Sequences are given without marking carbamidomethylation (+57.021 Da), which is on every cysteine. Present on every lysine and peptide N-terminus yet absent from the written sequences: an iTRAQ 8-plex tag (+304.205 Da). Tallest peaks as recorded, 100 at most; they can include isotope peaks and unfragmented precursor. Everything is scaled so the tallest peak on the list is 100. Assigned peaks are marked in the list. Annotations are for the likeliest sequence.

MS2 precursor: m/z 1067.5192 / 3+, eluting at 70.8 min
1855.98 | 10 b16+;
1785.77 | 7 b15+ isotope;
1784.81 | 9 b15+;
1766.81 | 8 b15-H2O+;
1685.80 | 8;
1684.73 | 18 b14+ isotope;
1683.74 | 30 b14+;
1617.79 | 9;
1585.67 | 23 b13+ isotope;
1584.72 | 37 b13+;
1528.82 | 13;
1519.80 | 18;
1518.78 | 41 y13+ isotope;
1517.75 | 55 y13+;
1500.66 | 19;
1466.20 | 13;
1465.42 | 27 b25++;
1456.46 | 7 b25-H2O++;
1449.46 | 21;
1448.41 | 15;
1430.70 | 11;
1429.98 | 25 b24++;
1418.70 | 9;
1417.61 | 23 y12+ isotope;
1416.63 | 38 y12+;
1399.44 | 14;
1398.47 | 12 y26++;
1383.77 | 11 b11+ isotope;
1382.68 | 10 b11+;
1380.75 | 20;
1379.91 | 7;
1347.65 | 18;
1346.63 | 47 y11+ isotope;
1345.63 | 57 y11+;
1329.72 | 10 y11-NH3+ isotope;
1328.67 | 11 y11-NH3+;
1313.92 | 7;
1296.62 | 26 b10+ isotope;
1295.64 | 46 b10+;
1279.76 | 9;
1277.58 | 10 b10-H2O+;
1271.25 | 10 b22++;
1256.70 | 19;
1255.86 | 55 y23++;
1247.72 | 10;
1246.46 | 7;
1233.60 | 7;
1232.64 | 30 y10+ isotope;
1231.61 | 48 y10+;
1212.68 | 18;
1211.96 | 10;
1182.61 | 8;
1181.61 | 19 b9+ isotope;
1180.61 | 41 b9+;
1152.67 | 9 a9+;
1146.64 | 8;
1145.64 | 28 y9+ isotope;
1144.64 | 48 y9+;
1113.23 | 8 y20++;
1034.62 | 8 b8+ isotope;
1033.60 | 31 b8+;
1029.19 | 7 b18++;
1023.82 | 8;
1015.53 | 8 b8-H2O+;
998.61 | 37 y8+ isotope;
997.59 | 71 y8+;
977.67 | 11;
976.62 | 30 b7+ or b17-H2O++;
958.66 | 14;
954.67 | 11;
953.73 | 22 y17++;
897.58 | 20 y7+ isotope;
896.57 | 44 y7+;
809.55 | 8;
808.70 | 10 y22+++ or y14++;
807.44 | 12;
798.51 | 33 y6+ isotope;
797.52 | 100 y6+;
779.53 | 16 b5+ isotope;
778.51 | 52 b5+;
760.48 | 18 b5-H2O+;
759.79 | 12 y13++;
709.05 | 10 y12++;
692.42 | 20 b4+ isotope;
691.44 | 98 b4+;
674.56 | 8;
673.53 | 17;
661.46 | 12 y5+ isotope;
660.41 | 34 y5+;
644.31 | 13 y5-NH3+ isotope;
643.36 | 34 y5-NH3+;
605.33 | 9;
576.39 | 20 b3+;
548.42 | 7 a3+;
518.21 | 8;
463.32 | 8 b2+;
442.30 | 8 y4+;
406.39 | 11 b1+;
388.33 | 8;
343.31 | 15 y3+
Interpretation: TGLDSPTGFDSSDVTANSFTVHW(diox)VAPR
Assignment confidence: 0.90
Other contenders: none found
PTMs: dioxidation on W23; Chemical formula: C133[13C]7H210N37[15N]O48; Matched intensity: 81%; Cleavages seen: 23 of 26; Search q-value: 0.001; From protein: Fibronectin (Fn1, P04937); Residues: 1446-1472; Stretches of unproven order: P6-T7, S12-D13, P26-R27

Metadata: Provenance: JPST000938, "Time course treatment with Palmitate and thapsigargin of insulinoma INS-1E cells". Origin (species): Rattus rattus. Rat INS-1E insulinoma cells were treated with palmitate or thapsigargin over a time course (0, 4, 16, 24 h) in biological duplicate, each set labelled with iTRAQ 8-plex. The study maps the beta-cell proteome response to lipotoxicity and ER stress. Sample details: material: INS-1E insulinoma cells; strain: INS-1E. Proteolysis was carried out with trypsin. Setup: LTQ Orbitrap Velos, CID. Fragment masses are of low resolution, good to about 0.5 m/z.